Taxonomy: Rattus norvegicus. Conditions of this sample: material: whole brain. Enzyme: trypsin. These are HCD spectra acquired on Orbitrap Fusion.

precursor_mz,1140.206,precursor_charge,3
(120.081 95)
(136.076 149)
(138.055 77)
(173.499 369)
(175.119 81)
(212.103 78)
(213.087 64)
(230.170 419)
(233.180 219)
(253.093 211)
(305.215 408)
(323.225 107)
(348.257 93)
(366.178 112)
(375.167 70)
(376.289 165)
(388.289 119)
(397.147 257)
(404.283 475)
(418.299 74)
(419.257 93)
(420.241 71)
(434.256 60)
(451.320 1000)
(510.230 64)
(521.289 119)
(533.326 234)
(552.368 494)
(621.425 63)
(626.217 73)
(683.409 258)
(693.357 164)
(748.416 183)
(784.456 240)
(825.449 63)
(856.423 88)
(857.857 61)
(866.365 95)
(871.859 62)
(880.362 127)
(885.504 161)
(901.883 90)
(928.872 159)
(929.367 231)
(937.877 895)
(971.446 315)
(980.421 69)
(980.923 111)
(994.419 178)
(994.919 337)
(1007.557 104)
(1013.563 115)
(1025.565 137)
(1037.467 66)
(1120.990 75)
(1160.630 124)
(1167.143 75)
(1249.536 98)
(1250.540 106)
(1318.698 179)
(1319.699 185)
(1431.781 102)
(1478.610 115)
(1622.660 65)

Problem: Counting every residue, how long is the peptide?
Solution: Its length is 24 residues.

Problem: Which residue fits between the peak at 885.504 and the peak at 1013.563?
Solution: Peak-to-peak difference 128.059; matches glutamine (Q), residue mass 128.059.

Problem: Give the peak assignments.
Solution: 120.081 (immonium F), 136.076 (immonium Y), 253.093 (internal HD), 305.215 (cleaved tag), 366.178 (internal HDL), 376.289 (a1+), 397.147 (internal DGSH), 404.283 (b1+), 451.320 (y1+), 533.326 (b2+), 552.368 (y2+), 683.409 (y3+), 693.357 (b3+), 784.456 (y4+), 856.423 (b4+), 880.362 (b12++), 885.504 (y5+), 928.872 (b13-H2O++), 929.367 (b13-NH3++), 937.877 (b13++), 971.446 (b5+), 994.419 (b14++), 994.919 (b14++ isotope), 1013.563 (y6+), 1120.990 (b17-H2O++), 1160.630 (y7+), 1249.536 (b7+), 1250.540 (b7+ isotope), 1318.698 (y9+), 1319.699 (y9+ isotope), 1431.781 (y10+), 1478.610 (b9+), 1622.660 (b11+)

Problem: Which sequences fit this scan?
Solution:
1) (+304.21)-VEC(+57.02)YDYDNDGSHDLIGTFQTTMTK(+304.21) | 99%

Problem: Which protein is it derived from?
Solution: Copine 3 (Cpne3, D3ZLA3), residues 307 to 330.

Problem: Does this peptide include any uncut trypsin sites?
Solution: No site was missed.

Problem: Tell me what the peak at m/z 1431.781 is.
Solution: For m/z 1431.781, the assignment is y10+: the last 10 residues (IGTFQTTMTK), charge 1+.